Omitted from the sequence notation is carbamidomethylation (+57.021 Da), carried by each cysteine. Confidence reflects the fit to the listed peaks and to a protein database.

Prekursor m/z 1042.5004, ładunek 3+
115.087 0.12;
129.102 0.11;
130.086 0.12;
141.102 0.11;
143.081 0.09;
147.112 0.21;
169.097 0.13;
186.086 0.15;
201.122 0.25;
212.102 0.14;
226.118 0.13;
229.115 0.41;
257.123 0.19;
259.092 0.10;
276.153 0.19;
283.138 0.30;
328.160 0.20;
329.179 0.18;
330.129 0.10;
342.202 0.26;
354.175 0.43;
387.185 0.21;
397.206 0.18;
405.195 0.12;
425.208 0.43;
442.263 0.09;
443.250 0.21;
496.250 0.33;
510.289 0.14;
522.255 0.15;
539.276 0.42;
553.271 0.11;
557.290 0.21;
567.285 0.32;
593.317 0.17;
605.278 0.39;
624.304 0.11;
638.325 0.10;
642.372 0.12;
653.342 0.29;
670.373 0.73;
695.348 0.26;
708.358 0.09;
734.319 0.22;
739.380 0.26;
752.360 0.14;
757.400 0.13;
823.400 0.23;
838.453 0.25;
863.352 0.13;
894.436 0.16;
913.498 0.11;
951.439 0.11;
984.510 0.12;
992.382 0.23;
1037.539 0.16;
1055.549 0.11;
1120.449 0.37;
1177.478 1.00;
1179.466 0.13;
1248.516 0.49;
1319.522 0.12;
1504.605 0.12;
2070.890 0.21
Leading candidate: unidentified
Observed mass: 3124.479 Da

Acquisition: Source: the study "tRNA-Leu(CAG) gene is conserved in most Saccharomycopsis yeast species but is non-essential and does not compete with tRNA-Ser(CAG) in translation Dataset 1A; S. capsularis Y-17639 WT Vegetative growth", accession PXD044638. Sample: Saccharomycopsis capsularis. Sample conditions: strain: NRRL Y-17639; genotype: wild type; material: cells; medium: YPD agar; time: vegetative growth, 3 days. The sample was digested using trypsin. Spectra from Q Exactive. Fragments with a clear isotope pattern were recalculated as singly charged ions.